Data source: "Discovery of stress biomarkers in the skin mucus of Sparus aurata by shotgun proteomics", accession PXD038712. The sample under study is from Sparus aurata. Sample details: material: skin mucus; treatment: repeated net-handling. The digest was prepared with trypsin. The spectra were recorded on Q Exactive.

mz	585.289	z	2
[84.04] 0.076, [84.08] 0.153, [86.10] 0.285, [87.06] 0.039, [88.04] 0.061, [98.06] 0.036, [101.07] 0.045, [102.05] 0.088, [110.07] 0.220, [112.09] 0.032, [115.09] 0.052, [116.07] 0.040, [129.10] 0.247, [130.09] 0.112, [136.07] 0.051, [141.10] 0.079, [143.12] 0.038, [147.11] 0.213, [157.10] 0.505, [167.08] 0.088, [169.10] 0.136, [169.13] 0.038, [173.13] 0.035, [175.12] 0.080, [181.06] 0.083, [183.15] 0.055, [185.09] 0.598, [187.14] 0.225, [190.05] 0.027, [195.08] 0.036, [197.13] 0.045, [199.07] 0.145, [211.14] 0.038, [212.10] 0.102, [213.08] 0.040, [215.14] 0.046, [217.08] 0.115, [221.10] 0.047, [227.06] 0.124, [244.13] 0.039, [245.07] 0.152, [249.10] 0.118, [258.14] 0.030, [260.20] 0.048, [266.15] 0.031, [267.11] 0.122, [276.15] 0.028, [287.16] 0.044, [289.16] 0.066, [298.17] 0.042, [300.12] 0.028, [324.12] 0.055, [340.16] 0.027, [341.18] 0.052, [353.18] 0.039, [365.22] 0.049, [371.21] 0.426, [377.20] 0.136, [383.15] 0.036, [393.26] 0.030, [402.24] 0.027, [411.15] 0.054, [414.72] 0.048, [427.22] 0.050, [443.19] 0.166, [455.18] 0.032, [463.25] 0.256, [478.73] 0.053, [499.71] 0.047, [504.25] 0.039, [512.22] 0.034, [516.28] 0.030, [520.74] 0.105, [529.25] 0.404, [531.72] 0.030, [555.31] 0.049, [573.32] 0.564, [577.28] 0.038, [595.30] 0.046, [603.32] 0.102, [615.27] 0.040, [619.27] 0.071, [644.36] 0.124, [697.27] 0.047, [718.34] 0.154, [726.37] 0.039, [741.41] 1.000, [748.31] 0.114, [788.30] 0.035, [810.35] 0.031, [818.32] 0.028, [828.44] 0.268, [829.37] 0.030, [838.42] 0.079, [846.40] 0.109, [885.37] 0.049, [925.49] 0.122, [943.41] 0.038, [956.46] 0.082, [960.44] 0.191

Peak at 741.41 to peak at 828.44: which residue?
The interval measures 87.03 and matches serine (S), residue mass 87.03.

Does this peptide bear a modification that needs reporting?
No, there is none to report.

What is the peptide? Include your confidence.
EDPSPAPVTEK 0.99

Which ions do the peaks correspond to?
y1 147.11, y2 276.15, y3 377.20, y5 573.32, y5^2 287.16, y6 644.36, y7 741.41, y7^2 371.21, y8 828.44, y8^2 414.72, y9 925.49, y9^2 463.25, b2 245.07, y1-18 129.10, y1-17 130.09, y2-18 258.14, y5-18 555.31, b2-18 227.06, b3-18 324.12, b4-18 411.15, a1 102.05, a2 217.08, internal PAP 266.15, internal PVT 298.17, internal DPS 300.12, internal PSPA 353.18, internal PAPV 365.22, internal PVTE 427.22, internal PAPVTE 595.30, Imm-E-18 84.04, Imm-K-17 84.08, Imm-D 88.04
Probably mixed in: LPNQDSNINR [z=2] - y1 175.12, b2 211.14, y2 289.16, y3 402.24, y4 516.28, y5 603.32, y6 718.34, y7 846.40, y8 960.44